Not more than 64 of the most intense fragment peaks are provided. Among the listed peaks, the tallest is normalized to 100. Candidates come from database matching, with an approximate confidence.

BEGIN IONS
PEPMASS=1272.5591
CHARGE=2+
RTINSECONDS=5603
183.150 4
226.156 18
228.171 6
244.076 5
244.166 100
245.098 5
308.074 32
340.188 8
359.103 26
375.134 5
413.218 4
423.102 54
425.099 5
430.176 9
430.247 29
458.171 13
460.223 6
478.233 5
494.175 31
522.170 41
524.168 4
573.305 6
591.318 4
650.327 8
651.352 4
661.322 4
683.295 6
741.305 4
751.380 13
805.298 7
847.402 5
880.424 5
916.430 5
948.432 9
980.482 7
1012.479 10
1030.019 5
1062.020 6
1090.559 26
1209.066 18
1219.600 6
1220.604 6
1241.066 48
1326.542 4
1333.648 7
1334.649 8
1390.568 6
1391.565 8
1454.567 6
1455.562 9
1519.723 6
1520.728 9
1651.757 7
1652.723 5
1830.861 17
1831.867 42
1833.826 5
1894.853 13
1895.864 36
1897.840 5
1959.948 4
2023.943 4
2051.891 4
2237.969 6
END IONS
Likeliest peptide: M[Oxidation]C[Carbamidomethyl]DVKPMM[Oxidation]WNEPLETGYWPK
Posterior probability: 65%
Alternatives: M[Oxidation]C[Carbamidomethyl]DVKPM[Oxidation]MWNEPLETGYWPK [35%]
These differ only in where the modification sits.
Measured neutral mass: 2543.104 Da
Peak labels, taking the likeliest candidate: y2-H2O at 226.156; int(VK) at 228.171; b2-CH4SO at 244.076; y2 at 244.166; b2 at 308.074; int(EPL) at 340.188; b3-CH4SO at 359.103; int(C[Carbamidomethyl]DV) at 375.134; y3-NH3 at 413.218; b3 at 423.102; int(WNE) at 430.176; y3 at 430.247; b4-CH4SO at 458.171; a4 at 494.175; b4 at 522.170; y5 at 650.327; int(PLETGY) at 661.322; y6 at 751.380; int(PMM[Oxidation]WNE) at 805.298; y7 at 880.424; y9 at 1090.559; y10 at 1219.600; y10 M+1 at 1220.604; y11 at 1333.648; y11 M+1 at 1334.649; b11-CH4SO at 1390.568; b11-CH4SO M+1 at 1391.565; b11 at 1454.567; b11 M+1 at 1455.562; y12 at 1519.723; y12 M+1 at 1520.728; y15-CH4SO at 1830.861; y15 at 1894.853

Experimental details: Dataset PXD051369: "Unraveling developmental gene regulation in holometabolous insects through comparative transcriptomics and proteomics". The sample material stems from Bombyx mori. Experimental condition: material: whole animal; time: pupa, day 3 post-pupation; stage: pupa. Digestion of the proteins employed trypsin. The instrument was Orbitrap Exploris 480, and the fragmentation method was HCD.